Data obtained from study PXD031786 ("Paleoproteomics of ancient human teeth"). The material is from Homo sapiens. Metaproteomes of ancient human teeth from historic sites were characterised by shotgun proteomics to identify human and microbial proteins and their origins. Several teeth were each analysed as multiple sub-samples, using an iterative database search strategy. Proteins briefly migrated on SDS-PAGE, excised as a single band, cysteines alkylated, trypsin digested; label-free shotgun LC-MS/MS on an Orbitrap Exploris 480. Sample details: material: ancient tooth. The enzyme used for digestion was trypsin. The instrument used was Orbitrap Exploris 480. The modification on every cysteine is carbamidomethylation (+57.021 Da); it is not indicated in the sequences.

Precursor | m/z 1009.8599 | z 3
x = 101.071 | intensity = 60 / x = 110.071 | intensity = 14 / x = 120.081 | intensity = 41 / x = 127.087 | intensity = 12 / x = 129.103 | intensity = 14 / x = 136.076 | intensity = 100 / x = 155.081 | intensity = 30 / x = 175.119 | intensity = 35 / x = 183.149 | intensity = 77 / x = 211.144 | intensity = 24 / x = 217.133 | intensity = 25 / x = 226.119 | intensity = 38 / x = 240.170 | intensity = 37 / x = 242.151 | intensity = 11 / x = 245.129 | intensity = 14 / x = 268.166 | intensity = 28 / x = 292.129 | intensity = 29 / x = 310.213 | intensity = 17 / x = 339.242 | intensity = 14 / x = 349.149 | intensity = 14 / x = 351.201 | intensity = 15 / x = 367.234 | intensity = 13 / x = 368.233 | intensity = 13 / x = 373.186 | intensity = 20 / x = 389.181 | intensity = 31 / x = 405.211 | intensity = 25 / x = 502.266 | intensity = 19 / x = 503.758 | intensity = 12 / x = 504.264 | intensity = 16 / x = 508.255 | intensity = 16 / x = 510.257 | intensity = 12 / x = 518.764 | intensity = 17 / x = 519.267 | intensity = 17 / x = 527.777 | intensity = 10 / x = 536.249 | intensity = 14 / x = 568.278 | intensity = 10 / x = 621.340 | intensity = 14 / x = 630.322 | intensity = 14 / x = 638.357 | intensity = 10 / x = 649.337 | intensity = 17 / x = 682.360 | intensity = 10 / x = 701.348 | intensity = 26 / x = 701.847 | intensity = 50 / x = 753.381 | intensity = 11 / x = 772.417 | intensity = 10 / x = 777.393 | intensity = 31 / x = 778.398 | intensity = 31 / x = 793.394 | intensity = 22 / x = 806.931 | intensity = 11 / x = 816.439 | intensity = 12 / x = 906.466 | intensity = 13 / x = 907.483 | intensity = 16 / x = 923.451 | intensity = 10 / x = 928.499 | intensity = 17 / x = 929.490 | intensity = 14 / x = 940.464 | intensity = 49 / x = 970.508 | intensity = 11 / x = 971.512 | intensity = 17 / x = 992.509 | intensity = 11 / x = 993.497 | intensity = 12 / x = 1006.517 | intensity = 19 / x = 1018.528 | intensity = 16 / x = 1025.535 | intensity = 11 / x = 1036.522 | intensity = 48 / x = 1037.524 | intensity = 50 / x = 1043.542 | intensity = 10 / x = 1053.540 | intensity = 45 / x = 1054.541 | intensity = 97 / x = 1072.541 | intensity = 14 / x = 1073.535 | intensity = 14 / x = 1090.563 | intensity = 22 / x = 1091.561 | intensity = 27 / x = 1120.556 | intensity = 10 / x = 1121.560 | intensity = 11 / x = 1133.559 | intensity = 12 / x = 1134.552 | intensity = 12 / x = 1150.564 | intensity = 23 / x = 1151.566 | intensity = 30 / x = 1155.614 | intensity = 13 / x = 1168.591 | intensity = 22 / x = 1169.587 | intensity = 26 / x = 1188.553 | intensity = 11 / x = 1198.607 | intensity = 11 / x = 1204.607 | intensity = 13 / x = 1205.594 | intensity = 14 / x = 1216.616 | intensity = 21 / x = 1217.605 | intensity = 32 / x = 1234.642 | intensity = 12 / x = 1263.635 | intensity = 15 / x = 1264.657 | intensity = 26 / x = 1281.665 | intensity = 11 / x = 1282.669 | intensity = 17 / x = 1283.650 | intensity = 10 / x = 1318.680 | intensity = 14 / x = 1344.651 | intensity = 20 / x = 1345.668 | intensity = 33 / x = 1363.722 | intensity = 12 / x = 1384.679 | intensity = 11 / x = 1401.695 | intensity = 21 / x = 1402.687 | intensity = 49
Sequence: FPQYLQYLYQGPIVLNPWDQVK(+162.05)R
Estimated confidence: high, 90%
Modifications: a hexose on K22
Chemical formula: C144H211N33O39
Calculated mass: 3026.5542 Da
Mass error: +1.2 ppm
Bonds covered: 14 of 22
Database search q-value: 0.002
Protein match: Alpha-S2-casein (CSN1S2, P02663)
Taxon: Bos taurus
Residues whose order the peaks leave open: F1-P2, P12-L15, W18-K22
What each peak is:
imm Y	136.076
imm Q	101.071
b8-17 13C	1037.524
b7	940.464
b8-17	1036.522
b8	1053.540
imm F	120.081
y1	175.119
b6 13C	778.398
int. PQY	389.181
b6	777.393
int. GPI	268.166
y7 13C	1091.561
a2	217.133
int. QYL	405.211
y7	1090.563
int. PQYLQY	793.394
b11	1401.695
b9	1216.616
b3	373.186
b10	1344.651
int. PQYL	502.266
int. PIV	310.213
b5	649.337
a4	508.255
a5	621.340
b2	245.129
int. YQG	349.149
int. PQYLQ	630.322
y7-17	1073.535
b4	536.249
y7-18	1072.541
int. GPIV	367.234
y8	1204.607
y6	993.497
b9-18	1198.607
b11-17	1384.679
int. YLQY	568.278